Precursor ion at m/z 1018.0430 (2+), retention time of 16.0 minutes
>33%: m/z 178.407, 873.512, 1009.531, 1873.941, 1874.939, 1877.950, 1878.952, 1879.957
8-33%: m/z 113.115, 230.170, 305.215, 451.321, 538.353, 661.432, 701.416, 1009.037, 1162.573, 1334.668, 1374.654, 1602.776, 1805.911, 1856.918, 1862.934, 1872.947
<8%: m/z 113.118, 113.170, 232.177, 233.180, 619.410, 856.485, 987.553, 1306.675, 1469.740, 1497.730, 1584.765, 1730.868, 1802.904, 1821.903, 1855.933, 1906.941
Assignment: [+304.2071]-SIRPDNMSEYSK[+304.2071] (confidence 99%)
Error: +0.7 ppm; Cleavages seen: 6 of 11
Fragment matches: 305.215 intact tag, 451.321 y1, 538.353 y2, 661.432 b3, 701.416 y3, 856.485 b5-NH3, 873.512 b5, 987.553 b6, 1009.037 parent-H2O++, 1009.531 parent-NH3++, 1162.573 y7, 1306.675 a9, 1334.668 b9, 1374.654 y9, 1469.740 a10, 1497.730 b10, 1584.765 b11

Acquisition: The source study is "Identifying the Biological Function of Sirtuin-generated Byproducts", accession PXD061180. Sample organism: Homo sapiens. Conditions of this sample: strain: HCT116; material: cell lysate; extract: soluble fraction after 48-58 °C heat gradient; multiplexed treatments: water control, O-acetyl-ADP-ribose, ADP-ribose, nicotinamide, NAD, AMP (1 mM each). The peptides come from proteins digested with trypsin. The peptide ions were fragmented by HCD; the mass spectrometer was Orbitrap Fusion Lumos.